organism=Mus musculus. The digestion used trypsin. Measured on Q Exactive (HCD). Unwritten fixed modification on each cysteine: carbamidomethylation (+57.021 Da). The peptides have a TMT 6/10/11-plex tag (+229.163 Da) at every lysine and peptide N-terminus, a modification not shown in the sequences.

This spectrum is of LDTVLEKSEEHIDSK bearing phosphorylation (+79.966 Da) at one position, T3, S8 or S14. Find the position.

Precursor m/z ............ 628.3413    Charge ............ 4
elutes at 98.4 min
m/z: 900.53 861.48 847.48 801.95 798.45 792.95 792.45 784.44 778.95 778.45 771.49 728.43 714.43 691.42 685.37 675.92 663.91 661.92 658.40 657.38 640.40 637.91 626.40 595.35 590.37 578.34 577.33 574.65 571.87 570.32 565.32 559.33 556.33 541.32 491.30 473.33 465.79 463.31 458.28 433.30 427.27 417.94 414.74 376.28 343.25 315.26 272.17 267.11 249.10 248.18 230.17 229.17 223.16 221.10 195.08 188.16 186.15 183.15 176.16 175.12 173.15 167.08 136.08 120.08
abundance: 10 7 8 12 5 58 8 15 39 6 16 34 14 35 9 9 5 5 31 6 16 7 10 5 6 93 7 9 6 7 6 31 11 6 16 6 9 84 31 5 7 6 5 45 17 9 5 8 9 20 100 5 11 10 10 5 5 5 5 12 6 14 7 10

The modification must be on S8, not on T3, to fit b3 at 559.33, b4 at 658.40 and b5 at 771.49. A modification at S8 accounts for y2 at 463.31, y3 at 578.34 and y4 at 691.42, whereas one at S14 does not. site: S8 | peptide: LDTVLEKS(+79.97)EEHIDSK.

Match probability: 99%
Assigned peaks: 230.17: intact tag, 249.10: EH-18 internal, 267.11: EH internal, 315.26: a1, 343.25: b1, 376.28: y1, 414.74: y5^2, 458.28: b2, 463.31: y2, 541.32: b3-18, 559.33: b3, 578.34: y3, 658.40: b4, 663.91: b8-98^2, 691.42: y4, 728.43: b9-98^2, 771.49: b5, 792.95: b10-98^2, 861.48: b11-98^2, 900.53: b6